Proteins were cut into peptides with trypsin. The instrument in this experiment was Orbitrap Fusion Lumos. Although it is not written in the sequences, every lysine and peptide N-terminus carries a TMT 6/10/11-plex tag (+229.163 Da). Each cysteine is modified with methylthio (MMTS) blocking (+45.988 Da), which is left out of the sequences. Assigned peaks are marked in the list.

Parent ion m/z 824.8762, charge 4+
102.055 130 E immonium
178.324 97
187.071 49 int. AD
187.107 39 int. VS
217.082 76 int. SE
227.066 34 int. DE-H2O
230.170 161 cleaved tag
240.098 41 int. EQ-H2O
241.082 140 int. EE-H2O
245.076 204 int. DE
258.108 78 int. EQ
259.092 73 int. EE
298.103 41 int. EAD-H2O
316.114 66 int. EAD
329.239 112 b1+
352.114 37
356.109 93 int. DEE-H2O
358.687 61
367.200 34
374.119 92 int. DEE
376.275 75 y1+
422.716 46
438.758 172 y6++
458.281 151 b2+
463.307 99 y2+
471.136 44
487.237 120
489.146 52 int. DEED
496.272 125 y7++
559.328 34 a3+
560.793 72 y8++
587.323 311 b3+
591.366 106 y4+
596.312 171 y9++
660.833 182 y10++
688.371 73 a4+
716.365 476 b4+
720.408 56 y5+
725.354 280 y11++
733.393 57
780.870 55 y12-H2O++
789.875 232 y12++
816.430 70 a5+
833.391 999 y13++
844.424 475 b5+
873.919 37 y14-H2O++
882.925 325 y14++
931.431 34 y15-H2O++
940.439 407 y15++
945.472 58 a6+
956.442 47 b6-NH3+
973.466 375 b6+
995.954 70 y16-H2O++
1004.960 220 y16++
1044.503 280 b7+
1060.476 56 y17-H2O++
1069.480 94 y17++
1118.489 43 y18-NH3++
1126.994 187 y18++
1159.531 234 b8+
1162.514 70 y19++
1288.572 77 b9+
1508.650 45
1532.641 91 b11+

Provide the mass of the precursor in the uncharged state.
By the relation M = (m/z − 1.00728) × 4, M is 3295.476 Da.

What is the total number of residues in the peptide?
Residue count: 25.

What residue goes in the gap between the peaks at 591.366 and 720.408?
The separation is 129.042, consistent with glutamate (E) at residue mass 129.043.

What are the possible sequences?
VEEEQEADEEDVSEEEAEDREGASK
Assignment confidence: very strong
Other contenders: nothing close

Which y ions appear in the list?
y1, y2, y4, y5, y6, y7, y8, y9, y10, y11, y12, y13, y14, y15, y16, y17, y18 and y19.